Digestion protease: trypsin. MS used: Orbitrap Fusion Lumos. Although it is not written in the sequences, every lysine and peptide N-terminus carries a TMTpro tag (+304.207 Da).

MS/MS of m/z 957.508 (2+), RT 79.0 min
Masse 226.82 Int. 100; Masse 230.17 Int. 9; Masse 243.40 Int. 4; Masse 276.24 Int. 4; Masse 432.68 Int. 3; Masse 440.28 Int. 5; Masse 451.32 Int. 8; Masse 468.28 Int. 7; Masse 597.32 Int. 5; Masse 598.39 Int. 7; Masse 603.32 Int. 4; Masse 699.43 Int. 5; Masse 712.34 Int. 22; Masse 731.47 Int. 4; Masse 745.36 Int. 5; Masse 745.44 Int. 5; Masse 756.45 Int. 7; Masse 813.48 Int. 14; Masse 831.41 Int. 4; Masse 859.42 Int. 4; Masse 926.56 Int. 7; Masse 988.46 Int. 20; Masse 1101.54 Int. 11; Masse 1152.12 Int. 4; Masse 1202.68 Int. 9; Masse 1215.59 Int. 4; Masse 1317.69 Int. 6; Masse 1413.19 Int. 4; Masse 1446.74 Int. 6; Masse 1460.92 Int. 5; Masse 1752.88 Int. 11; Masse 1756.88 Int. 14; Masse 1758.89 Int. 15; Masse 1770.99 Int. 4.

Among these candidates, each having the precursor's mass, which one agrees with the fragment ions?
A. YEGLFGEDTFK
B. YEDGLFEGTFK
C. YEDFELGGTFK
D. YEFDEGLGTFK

C, namely YEDFELGGTFK. Totals of matched b and y ions: 8 for A, 11 for B, 16 for C and 12 for D.

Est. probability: 99%
Explained peaks: 451.32 [y1] | 598.39 [y2] | 699.43 [y3] | 756.45 [y4] | 813.48 [y5] | 926.56 [y6] | 1202.68 [y8] | 1317.69 [y9] | 1446.74 [y10] | 468.28 [b1] | 597.32 [b2] | 712.34 [b3] | 859.42 [b4] | 988.46 [b5] | 1101.54 [b6] | 1215.59 [b8] | 440.28 [a1]